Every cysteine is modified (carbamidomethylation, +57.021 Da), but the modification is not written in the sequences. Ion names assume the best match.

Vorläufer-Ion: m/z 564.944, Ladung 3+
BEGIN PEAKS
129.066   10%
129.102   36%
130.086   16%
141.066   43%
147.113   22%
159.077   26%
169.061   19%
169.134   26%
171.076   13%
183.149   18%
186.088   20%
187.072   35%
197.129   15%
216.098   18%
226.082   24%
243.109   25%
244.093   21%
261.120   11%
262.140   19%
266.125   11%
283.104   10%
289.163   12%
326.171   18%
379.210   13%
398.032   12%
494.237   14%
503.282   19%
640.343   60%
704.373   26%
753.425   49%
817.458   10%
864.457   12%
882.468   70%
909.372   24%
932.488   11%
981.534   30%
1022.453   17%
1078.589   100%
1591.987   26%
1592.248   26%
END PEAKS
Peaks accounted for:
147.11 → y1
262.14 → y2
503.28 → y4
640.34 → y5
753.43 → y6
882.47 → y7
981.53 → y8
1078.59 → y9
187.07 → b2
244.09 → b3
129.10 → y1-H2O
130.09 → y1-NH3
864.46 → y7-H2O
169.06 → b2-H2O
226.08 → b3-H2O
159.08 → a2
216.10 → a3
169.13 → internal PV-CO
186.09 → internal GQ
197.13 → internal PV
243.11 → internal QN
266.13 → internal HQ
326.17 → internal EPV
379.21 → internal IHQ
494.24 → internal HQID
704.37 → internal PVEIHQ
Suggested sequence: ADGQNEPVEIHQIDK
Match confidence: almost certain, 99%
Molecular formula: C71H113N21O27
Bonds covered: 10 of 14
Residues whose order the peaks leave open: A1-D2, Q4-E6, Q12-I13

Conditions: The analysed material came from Schistosoma mansoni. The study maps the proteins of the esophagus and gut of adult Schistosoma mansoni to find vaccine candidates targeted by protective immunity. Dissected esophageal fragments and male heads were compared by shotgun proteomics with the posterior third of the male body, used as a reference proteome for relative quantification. Recorded for this sample: material: esophageal fragment; time: adult, 45 days after mouse infection. enzyme=trypsin.